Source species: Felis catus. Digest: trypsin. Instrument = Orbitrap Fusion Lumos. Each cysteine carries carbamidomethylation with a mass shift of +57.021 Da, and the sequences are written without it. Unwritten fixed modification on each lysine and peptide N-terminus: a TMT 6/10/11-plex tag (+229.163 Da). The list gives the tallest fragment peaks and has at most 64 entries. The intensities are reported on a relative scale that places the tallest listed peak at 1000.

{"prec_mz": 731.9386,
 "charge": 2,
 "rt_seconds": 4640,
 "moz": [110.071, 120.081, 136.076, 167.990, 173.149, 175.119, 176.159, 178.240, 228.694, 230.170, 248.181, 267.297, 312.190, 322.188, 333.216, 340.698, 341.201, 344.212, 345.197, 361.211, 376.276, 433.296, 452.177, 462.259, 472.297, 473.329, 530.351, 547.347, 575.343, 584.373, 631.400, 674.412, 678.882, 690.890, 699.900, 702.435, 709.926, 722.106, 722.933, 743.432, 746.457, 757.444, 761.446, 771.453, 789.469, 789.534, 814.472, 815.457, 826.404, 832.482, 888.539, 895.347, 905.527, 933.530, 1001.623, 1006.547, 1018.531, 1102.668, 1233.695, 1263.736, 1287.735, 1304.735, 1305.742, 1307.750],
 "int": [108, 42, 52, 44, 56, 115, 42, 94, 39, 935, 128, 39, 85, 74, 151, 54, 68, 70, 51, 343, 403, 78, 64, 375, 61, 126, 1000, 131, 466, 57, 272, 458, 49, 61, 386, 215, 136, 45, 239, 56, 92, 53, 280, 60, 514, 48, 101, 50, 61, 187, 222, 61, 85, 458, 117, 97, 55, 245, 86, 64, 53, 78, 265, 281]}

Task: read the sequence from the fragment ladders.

With m/z 731.9386 and charge 2+, the precursor has a neutral mass of 1461.863 Da.

y series, C-terminal residue first, counted from water plus a proton (19.018):
y1 376.276: +357.258 = K(+229.16)
y2 433.296: +57.020 = G
y3 530.351: +97.055 = P
y4 631.400: +101.049 = T
y5 702.435: +71.035 = A
y6 789.469: +87.034 = S
y7 888.539: +99.070 = V
y8 1001.623: +113.084 = L/I
y9 1102.668: +101.045 = T
What remains between the final y ion and the whole peptide (MH+)? 360.20 = M with the terminal +229.16

b ions, from the N-terminus, starting at a proton (1.007):
b1 361.211: +360.204 = M with the terminal +229.16
b2 462.259: +101.048 = T
b3 575.343: +113.084 = L/I
b4 674.412: +99.069 = V
b5 761.446: +87.034 = S
b6 832.482: +71.036 = A
b7 933.530: +101.048 = T
From the final b ion to the full peptide (MH+, water subtracted): 511.33 = a gap (residues unknown)

Peptide matched to the spectrum: MTLVSATPGK, computed mass 1461.863 Da. Caveat: nothing in these steps tells L from I.

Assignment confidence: 99%
Fragment ions:
y1	376.276
y2	433.296
y3	530.351
y4	631.400
y5	702.435
y6	789.469
y7	888.539
y8	1001.623
y9	1102.668
b1	361.211
b2	462.259
b3	575.343
b4	674.412
b5	761.446
b6	832.482
b7	933.530
y6-18	771.453
b5-18	743.432
b6-18	814.472
a1	333.216
a3	547.347
p-18^2+	722.933
cleaved tag	230.170